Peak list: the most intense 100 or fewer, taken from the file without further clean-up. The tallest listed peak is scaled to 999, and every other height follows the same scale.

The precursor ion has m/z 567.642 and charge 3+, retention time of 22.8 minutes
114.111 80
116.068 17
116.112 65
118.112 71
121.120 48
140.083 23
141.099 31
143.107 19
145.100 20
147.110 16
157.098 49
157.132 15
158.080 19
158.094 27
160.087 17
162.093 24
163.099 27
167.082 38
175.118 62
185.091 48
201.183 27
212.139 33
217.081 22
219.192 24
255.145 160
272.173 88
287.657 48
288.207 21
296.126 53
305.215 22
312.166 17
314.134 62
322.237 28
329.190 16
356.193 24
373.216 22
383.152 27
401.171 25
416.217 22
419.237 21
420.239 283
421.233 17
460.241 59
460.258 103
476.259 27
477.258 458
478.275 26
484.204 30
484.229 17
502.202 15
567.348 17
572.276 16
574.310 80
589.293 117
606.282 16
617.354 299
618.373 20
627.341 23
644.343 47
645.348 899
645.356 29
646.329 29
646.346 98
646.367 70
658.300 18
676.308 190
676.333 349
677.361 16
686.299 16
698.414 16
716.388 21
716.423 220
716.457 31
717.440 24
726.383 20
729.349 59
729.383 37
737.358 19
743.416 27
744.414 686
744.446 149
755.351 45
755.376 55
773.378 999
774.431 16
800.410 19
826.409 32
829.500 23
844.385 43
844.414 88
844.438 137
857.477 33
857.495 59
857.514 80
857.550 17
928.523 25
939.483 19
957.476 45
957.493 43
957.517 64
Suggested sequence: [+304.2054]-DGPAVLAPSESTPR
Certainty: high
Monoisotopic mass: 1699.9048 Da; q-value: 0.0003; Organism: Felis catus; Measured neutral mass: 1699.904 Da
Annotated peaks: y7 773.38, b4 645.35, b5 744.41, b2 477.26, y6 676.33, a4 617.35, b1 420.24, a5 716.42, y2-NH3 255.15, y5 589.29, y4 460.26, b4 13C 646.35, y2 272.17, y8 844.41, tag reporter 114.11, b3 574.31, tag reporter 118.11, tag reporter 116.11, y1 175.12, int. PSE 314.13, b6 857.50, y7-H2O 755.38, int. PS-CO 157.10, int. PS 185.09, tag reporter 121.12, y9 957.49, int. PS-H2O 167.08, y8-H2O 826.41, y1-NH3 158.09, b7 928.52, y3-NH3 356.19, a6 829.50, b4-H2O 627.34, int. SE 217.08, y3 373.22, y9-H2O 939.48, y6-H2O 658.30, y5-NH3 572.28

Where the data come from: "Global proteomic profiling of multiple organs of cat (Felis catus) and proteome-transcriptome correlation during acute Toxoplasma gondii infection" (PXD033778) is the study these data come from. The sample originates from Felis catus. Conditions of this sample: time: 7 days post-infection. Proteins were cut into peptides with trypsin. The measurements were made on TripleTOF 5600.